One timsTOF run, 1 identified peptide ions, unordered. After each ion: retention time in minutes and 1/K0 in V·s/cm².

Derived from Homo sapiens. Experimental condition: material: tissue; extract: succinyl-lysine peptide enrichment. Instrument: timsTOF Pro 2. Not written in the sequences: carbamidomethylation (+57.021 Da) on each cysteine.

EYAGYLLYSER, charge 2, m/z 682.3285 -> 1/K0 0.982, RT 37.3 min